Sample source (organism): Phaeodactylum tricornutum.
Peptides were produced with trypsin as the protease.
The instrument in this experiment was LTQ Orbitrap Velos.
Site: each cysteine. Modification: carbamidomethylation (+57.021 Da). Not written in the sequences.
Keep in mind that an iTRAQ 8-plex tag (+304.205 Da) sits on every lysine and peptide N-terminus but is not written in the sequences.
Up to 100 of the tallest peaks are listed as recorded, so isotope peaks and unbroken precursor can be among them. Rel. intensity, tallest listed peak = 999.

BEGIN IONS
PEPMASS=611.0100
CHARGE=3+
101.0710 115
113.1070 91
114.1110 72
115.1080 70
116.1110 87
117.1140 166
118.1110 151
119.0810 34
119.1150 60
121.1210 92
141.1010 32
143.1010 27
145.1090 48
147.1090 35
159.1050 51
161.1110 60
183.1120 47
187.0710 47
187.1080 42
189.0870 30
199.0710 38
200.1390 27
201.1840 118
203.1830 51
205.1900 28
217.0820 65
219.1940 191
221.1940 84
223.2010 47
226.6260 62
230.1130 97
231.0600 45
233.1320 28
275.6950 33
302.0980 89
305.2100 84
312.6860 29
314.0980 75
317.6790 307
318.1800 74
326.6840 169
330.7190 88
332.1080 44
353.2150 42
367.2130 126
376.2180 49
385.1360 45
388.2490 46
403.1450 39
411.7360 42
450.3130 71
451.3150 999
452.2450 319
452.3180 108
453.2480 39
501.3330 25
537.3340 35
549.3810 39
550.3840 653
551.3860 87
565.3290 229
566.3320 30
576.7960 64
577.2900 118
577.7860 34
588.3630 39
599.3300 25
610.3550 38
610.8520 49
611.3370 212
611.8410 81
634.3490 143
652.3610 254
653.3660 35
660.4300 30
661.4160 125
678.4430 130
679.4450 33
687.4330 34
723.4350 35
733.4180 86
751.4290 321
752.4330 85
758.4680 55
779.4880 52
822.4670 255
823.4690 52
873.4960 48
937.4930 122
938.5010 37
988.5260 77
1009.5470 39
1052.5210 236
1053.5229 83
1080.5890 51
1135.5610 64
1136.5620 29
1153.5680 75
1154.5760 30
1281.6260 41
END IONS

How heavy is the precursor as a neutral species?
1830.008 Da [(m/z − 1.00728) × 3].

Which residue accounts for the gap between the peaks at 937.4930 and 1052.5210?
The residue matching the gap of 115.0280 is aspartate (D), residue mass 115.0269.

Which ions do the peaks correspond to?
451.3150 y1 +K; 550.3840 y2 +V; 275.6950 y2++; 678.4430 y3 +Q; 779.4880 y4 +T; 1009.5470 y6 +DD; 1080.5890 y7 +A; 452.2450 b1 +M(+15.99); 565.3290 b2 +I; 652.3610 b3 +S; 751.4290 b4 +V; 822.4670 b5 +A; 937.4930 b6 +D; 1052.5210 b7 +D; 1153.5680 b8 +T; 1281.6260 b9 +Q; 660.4300 y3-H2O; 661.4160 y3-NH3; 501.3330 b2-CH4SO; 588.3630 b3-CH4SO; 634.3490 b3-H2O; 687.4330 b4-CH4SO; 733.4180 b4-H2O; 758.4680 b5-CH4SO; 873.4960 b6-CH4SO; 988.5260 b7-CH4SO; 1135.5610 b8-H2O; 537.3340 a2; 723.4350 a4; 187.0710 internal AD; 187.1080 internal SV; 189.0870 internal DT-CO; 199.0710 internal DT-H2O; 217.0820 internal DT; 230.1130 internal TQ; 231.0600 internal DD; 302.0980 internal ADD; 314.0980 internal DDT-H2O; 332.1080 internal DDT; 403.1450 internal ADDT; 101.0710 Imm-Q; 305.2100 whole tag; 113.1070 reporter; 114.1110 reporter; 115.1080 reporter; 116.1110 reporter; 117.1140 reporter; 118.1110 reporter; 119.1150 reporter; 121.1210 reporter; 452.3180 y1 iso1; 453.2480 b1 iso1; 551.3860 y2 iso1; 566.3320 b2 iso1; 653.3660 b3 iso1; 679.4450 y3 iso1; 752.4330 b4 iso1; 823.4690 b5 iso1; 938.5010 b6 iso1; 1053.5229 b7 iso1; 1136.5620 b8-H2O iso1; 1154.5760 b8 iso1

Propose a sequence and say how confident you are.
M(+15.99)ISVADDTQVK
Conf.: very strong